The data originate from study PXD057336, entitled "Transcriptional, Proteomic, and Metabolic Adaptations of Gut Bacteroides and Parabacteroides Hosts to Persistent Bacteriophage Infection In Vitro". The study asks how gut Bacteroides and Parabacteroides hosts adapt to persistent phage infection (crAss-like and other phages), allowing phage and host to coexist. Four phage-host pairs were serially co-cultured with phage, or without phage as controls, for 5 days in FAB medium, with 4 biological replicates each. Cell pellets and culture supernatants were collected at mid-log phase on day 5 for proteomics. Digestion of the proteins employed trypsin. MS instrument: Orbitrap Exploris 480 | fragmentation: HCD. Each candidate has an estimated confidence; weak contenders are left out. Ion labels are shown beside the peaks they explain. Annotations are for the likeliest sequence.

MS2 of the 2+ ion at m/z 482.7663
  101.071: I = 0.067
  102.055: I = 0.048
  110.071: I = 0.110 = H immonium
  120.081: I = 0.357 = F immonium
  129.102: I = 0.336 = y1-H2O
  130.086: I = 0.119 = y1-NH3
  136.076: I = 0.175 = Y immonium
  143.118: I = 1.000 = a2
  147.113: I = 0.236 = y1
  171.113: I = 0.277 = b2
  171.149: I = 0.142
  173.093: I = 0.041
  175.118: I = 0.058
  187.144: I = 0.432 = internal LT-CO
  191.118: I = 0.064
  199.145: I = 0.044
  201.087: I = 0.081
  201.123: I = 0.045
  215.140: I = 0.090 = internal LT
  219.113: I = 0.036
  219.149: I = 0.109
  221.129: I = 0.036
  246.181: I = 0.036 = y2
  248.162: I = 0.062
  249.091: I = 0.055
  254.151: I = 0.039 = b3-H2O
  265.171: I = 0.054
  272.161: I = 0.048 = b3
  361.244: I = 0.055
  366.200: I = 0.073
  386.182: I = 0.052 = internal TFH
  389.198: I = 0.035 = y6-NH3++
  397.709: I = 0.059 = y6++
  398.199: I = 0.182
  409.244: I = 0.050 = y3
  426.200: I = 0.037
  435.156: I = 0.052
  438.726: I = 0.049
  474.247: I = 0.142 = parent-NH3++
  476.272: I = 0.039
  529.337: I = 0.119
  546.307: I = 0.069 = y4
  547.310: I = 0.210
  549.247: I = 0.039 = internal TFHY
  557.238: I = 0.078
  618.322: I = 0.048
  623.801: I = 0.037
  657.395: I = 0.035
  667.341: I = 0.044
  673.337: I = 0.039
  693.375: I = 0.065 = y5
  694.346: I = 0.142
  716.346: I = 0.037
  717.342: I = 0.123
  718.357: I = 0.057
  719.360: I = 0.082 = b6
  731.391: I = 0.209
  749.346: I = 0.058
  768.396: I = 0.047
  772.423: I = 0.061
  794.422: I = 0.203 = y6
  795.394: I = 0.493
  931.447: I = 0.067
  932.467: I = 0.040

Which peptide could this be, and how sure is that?
  GLTFHYVK (confident, 99%)
Looks chimeric with: AVTM(+15.99)ADITK (2+), giving 248.162 [y2], 361.244 [y3], 476.272 [y4], 547.310 [y5], 694.346 [y6], 795.394 [y7]